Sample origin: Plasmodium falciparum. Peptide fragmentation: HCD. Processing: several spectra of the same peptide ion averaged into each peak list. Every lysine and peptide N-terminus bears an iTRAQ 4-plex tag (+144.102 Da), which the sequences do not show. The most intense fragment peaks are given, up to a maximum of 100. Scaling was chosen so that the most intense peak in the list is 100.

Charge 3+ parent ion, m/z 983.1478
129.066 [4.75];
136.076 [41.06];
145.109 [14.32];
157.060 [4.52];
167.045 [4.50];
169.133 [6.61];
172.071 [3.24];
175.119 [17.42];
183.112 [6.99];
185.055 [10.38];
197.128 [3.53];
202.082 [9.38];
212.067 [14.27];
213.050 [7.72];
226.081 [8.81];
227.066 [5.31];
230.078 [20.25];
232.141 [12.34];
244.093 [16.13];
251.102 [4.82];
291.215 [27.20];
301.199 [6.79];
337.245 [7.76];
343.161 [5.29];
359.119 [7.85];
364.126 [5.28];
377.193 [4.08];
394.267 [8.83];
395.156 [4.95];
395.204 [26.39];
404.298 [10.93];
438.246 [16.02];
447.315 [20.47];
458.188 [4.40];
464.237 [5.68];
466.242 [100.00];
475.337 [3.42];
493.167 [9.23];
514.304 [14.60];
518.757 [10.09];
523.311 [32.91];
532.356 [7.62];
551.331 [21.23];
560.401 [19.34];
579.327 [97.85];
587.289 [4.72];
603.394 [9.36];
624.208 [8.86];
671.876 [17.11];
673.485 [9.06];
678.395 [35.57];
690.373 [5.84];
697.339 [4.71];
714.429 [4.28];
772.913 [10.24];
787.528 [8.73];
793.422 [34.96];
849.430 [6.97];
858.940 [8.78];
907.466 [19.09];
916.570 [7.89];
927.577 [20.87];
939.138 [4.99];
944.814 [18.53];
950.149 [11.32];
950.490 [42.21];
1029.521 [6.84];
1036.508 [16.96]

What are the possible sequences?
SYALVDNEVGNSNIS[+79.9663]DEENIIKR, probability 90%; else SYALVDNEVGNS[+79.9663]NISDEENIIKR, probability 5%
Same sequence; the site is what is uncertain.

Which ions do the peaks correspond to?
[(136.076, "Imm-Y"), (145.109, "whole tag"), (172.071, "int GN"), (175.119, "y1+"), (202.082, "int NS"), (226.081, "int NE-H2O"), (230.078, "int DN"), (232.141, "b1+"), (244.093, "int NE"), (337.245, "y4++"), (343.161, "int NEV"), (359.119, "int DNE"), (377.193, "b2-H2O+"), (394.267, "y5++"), (395.204, "b2+"), (438.246, "a3+"), (447.315, "y2+"), (458.188, "int VDNE"), (466.242, "b3+"), (514.304, "y7-H2O++"), (523.311, "y7++"), (551.331, "a4+"), (560.401, "y3+"), (579.327, "b4+"), (671.876, "y10-H3PO4++"), (673.485, "y4+"), (678.395, "b5+"), (787.528, "y5+"), (793.422, "b6+"), (907.466, "b7+"), (916.570, "y6+"), (950.490, "prec-H3PO4+++"), (1036.508, "b8+")]

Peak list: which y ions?
y1, y2, y3, y4, y5, y6 and y7.

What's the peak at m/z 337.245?
Assignment for m/z 337.245: y4++, i.e. the last 4 residues (IIKR), charge 2+.

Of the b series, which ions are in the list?
b1, b2, b3, b4, b5, b6, b7 and b8.